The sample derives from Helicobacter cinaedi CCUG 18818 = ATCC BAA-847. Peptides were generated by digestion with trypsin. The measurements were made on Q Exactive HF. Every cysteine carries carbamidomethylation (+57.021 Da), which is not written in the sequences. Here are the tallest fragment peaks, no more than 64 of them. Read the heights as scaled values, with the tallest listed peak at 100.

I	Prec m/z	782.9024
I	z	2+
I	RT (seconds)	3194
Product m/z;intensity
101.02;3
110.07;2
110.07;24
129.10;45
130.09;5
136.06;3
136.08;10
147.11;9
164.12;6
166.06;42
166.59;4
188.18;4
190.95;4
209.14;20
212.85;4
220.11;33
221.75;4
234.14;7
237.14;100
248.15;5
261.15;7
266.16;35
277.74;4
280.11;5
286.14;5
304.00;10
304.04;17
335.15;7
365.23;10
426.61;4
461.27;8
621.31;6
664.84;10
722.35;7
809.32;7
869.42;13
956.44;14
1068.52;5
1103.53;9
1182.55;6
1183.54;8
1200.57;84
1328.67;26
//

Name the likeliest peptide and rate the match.
VHKPFSFTCSLNK
Certainty: confident
Could also be: none found

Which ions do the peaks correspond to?
147.11 y1; 261.15 y2; 461.27 y4; 621.31 y5; 722.35 y6; 869.42 y7; 956.44 y8; 1103.53 y9; 1200.57 y10; 1328.67 y11; 664.84 y11^2; 237.14 b2; 365.23 b3; 129.10 y1-18; 130.09 y1-17; 1182.55 y10-18; 1183.54 y10-17; 209.14 a2; 266.16 internal HK; 110.07 immonium H